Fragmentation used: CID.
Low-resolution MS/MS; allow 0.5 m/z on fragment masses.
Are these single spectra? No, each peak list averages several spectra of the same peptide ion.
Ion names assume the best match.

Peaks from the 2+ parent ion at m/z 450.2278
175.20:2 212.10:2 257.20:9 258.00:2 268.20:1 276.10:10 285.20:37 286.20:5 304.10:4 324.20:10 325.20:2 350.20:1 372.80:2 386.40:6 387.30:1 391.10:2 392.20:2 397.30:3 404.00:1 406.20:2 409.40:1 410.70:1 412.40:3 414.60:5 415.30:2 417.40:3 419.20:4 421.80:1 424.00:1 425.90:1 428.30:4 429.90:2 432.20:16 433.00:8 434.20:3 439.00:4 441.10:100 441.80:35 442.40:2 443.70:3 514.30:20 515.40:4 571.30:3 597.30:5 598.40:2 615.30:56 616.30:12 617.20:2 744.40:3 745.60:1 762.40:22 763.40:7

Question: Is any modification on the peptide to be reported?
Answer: None to report.

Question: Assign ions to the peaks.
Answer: 514.30 = y4, 615.30 = y5 +T, 762.40 = y6 +F, 285.20 = b2 +HF, 597.30 = y5-18, 744.40 = y6-18, 257.20 = a2, 441.10 = parent-18(2+), 515.40 = y4 M+1, 616.30 = y5 M+1, 745.60 = y6-18 M+1, 763.40 = y6 M+1

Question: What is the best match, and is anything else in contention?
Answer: HFTPQNR [almost certain]

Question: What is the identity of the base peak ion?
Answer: mz=441.10; ion=parent-18(2+); description=the whole peptide after loss of water

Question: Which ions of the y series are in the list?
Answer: y4, y5 and y6.

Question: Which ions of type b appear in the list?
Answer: b2.